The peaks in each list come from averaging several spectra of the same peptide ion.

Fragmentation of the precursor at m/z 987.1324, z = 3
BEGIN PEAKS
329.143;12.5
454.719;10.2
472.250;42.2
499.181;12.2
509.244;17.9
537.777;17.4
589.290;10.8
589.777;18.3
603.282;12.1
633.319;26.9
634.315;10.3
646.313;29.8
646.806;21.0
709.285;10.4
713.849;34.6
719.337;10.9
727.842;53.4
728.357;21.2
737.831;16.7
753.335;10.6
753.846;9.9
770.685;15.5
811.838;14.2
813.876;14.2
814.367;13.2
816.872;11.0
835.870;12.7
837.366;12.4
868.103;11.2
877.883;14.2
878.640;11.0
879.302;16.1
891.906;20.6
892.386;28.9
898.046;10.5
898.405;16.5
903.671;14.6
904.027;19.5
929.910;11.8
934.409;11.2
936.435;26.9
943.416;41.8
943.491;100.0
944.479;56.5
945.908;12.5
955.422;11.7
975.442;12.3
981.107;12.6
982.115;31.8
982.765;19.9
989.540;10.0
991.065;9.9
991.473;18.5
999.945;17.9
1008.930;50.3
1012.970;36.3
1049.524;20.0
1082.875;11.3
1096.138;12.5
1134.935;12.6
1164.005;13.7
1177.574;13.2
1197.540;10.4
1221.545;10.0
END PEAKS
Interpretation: SNHAVAEQVLQNYN[Deamidated]GQMMPNVNQPFK (0.85)
PTMs: deamidation on N14
Elemental formula: C127H195N37O41S2
Explained intensity: 57%
Ion assignments:
mz,ion
943.491,y_8
944.479,y_8+i
727.842,b_13(2+)
1008.930,b_18(2+)
472.250,y_8(2+)
943.416,b_17(2+)
646.313,b_12(2+)
633.319,y_5
936.435,b_9
646.806,b_12(2+)+i
891.906,y_15(2+)
1049.524,b_10
509.244,b_5
999.945,b_18-18(2+)
537.777,y_9(2+)
813.876,b_15(2+)
877.883,b_16(2+)
1164.005,b_21(2+)
814.367,b_15(2+)+i
1177.574,b_11
981.107,prec-18(3+)
329.143,internal AEQ
837.366,b_8
603.282,y_10(2+)
934.409,b_17-18(2+)
719.337,b_13-17(2+)
589.290,b_11(2+)
753.335,y_13(2+)
634.315,y_5+i
753.846,y_13(2+)+i

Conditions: Species sampled: Zea mays. Which fragmentation method? CID.